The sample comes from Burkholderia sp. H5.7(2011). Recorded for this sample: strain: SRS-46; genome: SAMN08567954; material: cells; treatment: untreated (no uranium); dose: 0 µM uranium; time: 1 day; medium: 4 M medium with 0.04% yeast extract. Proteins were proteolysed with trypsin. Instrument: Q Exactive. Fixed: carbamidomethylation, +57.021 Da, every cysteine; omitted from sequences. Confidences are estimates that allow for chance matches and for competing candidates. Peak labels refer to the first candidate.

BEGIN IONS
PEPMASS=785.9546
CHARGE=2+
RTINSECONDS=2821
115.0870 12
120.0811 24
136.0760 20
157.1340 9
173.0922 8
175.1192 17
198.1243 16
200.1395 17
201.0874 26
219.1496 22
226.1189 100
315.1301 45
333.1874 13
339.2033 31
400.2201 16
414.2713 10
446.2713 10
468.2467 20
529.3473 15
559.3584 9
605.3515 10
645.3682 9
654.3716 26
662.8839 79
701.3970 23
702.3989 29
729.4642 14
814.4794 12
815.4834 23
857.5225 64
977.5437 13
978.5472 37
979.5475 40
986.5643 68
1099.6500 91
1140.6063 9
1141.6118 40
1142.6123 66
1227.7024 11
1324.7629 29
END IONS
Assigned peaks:
- 175.12: y1
- 333.19: y3
- 446.27: y4
- 559.36: y5
- 729.46: y7
- 857.52: y9
- 986.56: y10
- 1099.65: y11
- 1227.70: y12
- 1324.76: y13
- 662.88: y13++
- 605.35: y12-H2O++
- 654.37: y13-NH3++
- 219.15: a2
- 198.12: int(PQ-CO)
- 226.12: int(PQ)
- 339.20: int(PQL)
- 468.25: int(PQLE)
- 120.08: imm. F
Putative peptide: FVPQLEAGGLIISAR
Confidence: firm, 99%
Other possibilities: none found
Mods: none
Precursor error: +4.3 ppm
Matched intensity: 58%
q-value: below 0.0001
Source protein: CTP synthase (pyrG, A0AA89CH37)
Observed mass: 1569.895 Da
Another precursor seems to contribute: AENIYYIGDLIQR/2 at m/z 784.41, with b2 201.09, b3 315.13, y4 529.35, y6 701.40, y7 814.48, y8 977.54, y9 1140.61